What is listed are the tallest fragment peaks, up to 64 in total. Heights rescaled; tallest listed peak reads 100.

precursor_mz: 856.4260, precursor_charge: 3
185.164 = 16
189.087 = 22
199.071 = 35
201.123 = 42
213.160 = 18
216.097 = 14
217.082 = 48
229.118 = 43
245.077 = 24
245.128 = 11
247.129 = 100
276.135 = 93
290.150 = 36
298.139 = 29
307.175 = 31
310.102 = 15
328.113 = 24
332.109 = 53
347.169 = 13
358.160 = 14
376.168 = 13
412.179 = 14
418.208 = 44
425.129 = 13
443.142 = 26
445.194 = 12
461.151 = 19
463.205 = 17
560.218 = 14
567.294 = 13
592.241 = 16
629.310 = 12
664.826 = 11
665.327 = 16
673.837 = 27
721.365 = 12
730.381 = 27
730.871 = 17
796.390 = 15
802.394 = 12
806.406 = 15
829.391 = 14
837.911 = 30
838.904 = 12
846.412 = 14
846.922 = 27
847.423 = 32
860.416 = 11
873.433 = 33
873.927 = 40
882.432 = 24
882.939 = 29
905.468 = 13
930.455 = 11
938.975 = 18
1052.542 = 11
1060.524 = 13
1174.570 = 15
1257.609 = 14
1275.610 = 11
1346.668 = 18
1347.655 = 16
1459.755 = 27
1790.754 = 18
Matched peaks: {"185.164": "int. LV-CO", "189.087": "int. ES-CO", "199.071": "int. ES-H2O", "213.160": "int. LV", "216.097": "int. NT", "217.082": "int. ES", "229.118": "y2-H2O", "245.077": "int. ED", "247.129": "y2", "276.135": "int. FQ", "290.150": "b3", "298.139": "int. PEA", "332.109": "int. SED", "347.169": "int. AFQ", "358.160": "y3-H2O", "376.168": "y3", "412.179": "int. PEAN", "418.208": "b4", "445.194": "y4-H2O", "461.151": "int. ESED", "463.205": "y4", "592.241": "y5", "673.837": "b13-H2O++", "730.381": "b14-H2O++", "730.871": "b14-NH3++", "796.390": "b15++", "829.391": "b8", "837.911": "b16-H2O++", "846.922": "b16++", "847.423": "b16++ isotope", "873.433": "b17-H2O++", "873.927": "b17-NH3++", "882.432": "b17++", "882.939": "b17++ isotope", "930.455": "b18-NH3++", "938.975": "b18++", "1346.668": "b13-H2O", "1347.655": "b13-NH3", "1459.755": "b14-H2O"}
Rank 1: AAFQPEANPSHLTLNTALVESEDL [0.90]
Precursor error: +0.4 ppm
Explained intensity: 73%
Cleavages seen: 11 of 23
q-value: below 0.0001
From protein: Palladin (PALLD, Q8WX93)
Organism: Homo sapiens

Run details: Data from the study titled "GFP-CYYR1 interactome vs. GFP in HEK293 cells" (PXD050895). This sample is of Homo sapiens origin. For digestion, trypsin was used. Acquisition: HCD on Q Exactive HF-X.